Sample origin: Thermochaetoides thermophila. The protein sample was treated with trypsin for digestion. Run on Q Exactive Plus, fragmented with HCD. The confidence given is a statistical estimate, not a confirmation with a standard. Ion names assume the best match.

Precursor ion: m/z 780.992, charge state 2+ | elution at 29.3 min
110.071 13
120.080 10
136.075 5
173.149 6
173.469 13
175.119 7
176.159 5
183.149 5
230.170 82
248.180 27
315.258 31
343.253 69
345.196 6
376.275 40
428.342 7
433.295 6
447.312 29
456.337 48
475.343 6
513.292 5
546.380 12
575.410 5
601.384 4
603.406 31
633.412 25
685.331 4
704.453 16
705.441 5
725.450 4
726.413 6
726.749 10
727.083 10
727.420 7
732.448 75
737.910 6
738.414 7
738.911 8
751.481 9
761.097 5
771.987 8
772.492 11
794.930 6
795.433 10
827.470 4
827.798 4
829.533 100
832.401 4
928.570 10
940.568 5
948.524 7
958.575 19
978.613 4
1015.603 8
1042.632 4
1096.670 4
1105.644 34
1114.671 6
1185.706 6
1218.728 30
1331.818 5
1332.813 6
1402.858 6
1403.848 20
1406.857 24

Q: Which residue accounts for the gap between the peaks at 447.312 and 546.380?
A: The residue matching the gap of 99.068 is valine (V), residue mass 99.068.

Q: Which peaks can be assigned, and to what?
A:
376.275  y1
447.312  y2
546.380  y3
633.412  y4
829.533  y6
958.575  y7
1105.644  y8
1218.728  y9
343.253  b1
456.337  b2
603.406  b3
732.448  b4
928.570  b6
1015.603  b7
1114.671  b8
1185.706  b9
940.568  y7-H2O
315.258  a1
428.342  a2
575.410  a3
704.453  a4
771.987  parent-H2O²⁺
120.080  imm F
230.170  whole tag
772.492  parent-H2O²⁺ isotope

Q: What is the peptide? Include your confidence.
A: (tmt)-IIFEPVSVAK(tmt) (0.99)

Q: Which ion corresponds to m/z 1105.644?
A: The ion observed at m/z 1105.644 is y8. It represents the last 8 residues (FEPVSVAK), charge 1+.

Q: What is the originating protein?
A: Carbohydrate kinase PfkB domain-containing protein (CTHT_0054230, G0SBN7, Chaetomium thermophilum), residues 571 to 580.

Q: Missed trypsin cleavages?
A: No.

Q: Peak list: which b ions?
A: b1, b2, b3, b4, b6, b7, b8 and b9.